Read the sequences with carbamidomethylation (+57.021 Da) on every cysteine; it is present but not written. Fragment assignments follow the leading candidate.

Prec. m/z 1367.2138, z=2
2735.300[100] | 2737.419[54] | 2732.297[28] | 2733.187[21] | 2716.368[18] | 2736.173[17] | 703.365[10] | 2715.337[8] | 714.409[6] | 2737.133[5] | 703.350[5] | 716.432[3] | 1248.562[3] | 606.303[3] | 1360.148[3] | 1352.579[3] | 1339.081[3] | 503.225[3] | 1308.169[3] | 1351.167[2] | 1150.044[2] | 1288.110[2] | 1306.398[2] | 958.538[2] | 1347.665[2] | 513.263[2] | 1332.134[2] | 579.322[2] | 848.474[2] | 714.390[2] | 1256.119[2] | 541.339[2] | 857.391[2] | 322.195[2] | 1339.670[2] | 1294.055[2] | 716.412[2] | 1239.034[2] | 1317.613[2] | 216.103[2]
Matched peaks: 606.303 y6 | 703.365 y7 | 714.409 b7 | 958.538 b9
Assignment: SKAISQVPFAVNEPVNSYVPGSSEVK
Match confidence: possible, 60%
Other possibilities: something else [possible, 40%]
Measured neutral mass: 2732.413 Da

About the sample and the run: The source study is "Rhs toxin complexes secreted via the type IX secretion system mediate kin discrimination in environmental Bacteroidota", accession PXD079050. The sample material stems from Chryseobacterium nematophagum. Recorded for this sample: material: culture supernatant (secreted proteins); time: overnight culture; extract: TCA precipitation. Cleaved with trypsin. Instrument used: timsTOF HT.